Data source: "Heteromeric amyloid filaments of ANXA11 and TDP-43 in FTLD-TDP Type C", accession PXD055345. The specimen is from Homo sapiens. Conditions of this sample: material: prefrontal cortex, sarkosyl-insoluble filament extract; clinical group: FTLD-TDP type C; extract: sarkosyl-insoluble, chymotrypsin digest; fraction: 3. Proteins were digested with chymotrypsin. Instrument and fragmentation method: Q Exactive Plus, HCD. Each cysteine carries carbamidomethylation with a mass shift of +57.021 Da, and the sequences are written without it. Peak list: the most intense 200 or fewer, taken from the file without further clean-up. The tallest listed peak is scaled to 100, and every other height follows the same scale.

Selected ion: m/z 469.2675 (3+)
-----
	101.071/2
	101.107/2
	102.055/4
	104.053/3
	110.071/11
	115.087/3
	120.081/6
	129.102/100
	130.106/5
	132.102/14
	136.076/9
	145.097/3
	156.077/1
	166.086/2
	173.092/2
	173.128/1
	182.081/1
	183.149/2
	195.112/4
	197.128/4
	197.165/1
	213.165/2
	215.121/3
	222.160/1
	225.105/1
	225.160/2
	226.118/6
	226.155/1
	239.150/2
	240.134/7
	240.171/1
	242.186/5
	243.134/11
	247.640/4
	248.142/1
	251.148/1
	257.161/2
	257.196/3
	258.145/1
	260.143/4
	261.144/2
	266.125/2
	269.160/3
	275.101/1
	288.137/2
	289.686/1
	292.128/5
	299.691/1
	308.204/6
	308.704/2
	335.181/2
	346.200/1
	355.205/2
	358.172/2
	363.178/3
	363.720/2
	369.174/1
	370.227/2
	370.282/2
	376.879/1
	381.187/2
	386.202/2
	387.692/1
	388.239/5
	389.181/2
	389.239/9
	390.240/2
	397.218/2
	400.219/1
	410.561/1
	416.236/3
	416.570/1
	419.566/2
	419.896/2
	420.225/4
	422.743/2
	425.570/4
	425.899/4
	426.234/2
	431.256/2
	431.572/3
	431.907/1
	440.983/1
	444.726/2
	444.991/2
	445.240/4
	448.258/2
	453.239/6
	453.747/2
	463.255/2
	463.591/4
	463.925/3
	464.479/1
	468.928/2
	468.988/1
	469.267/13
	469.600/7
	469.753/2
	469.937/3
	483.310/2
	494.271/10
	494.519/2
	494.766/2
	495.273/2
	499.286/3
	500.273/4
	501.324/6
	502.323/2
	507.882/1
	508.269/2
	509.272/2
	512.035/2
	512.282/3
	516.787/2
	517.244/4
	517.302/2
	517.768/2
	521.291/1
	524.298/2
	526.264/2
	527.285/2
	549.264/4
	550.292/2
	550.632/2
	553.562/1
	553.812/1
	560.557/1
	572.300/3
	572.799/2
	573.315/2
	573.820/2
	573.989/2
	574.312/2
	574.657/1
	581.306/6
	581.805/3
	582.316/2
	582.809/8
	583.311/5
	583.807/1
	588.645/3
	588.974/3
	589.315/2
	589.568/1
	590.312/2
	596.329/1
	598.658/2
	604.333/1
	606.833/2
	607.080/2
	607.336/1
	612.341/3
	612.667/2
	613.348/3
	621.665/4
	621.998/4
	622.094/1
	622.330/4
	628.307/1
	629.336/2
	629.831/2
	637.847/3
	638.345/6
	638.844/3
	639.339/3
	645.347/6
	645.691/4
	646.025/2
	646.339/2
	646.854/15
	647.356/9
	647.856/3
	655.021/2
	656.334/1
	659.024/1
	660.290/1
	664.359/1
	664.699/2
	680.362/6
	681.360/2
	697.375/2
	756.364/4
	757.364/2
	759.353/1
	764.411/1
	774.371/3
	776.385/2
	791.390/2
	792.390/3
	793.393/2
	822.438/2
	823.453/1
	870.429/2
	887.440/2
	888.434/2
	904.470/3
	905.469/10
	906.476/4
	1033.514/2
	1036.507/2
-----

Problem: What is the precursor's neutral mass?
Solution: 1404.781 Da, where the mass equals 3 times (m/z − 1.00728).

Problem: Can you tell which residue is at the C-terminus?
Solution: The residue is leucine or isoleucine (L/I).

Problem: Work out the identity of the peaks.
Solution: y1 = 132.102 | y3 = 389.239 | y4 = 517.302 | y5 = 680.362 | y7 = 905.469 | y7^2 = 453.239 | y8 = 1036.507 | y9^2 = 582.809 | y10^2 = 646.854 | y10^3 = 431.572 | b2 = 242.186 | b3 = 370.282 | b4 = 501.324 | b5^2 = 299.691 | b6^2 = 363.720 | b10^2 = 637.847 | y2-H2O = 243.134 | y4-H2O = 499.286 | y4-NH3 = 500.273 | y6-NH3 = 791.390 | y7-NH3^2 = 444.726 | y10-NH3^2 = 638.345 | b2-NH3 = 225.160 | b4-H2O = 483.310 | b6-NH3^2 = 355.205 | b10-NH3^2 = 629.336 | p-H2O^3 = 463.255 | p-NH3^3 = 463.591 | p^3 = 469.267 | QKE internal = 386.202 | KKM internal = 388.239 | PQY internal = 389.181 | YQK internal = 420.225 | YQKE internal = 549.264 | imm Q = 101.071 | imm K = 101.107 | imm E = 102.055 | imm M = 104.053 | imm Y = 136.076 | y3 iso1 = 390.240 | y10^3 iso1 = 431.907 | p-NH3^3 iso1 = 463.925 | p^3 iso1 = 469.600 | p^3 iso2 = 469.937 | b4 iso1 = 502.323 | y9^2 iso1 = 583.311 | y10-NH3^2 iso1 = 638.844 | y10^2 iso1 = 647.356 | y10^2 iso2 = 647.856 | y5 iso1 = 681.360 | y7 iso1 = 906.476

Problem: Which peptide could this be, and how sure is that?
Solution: LKKMPQYQKEL
Confidence in the match: 99%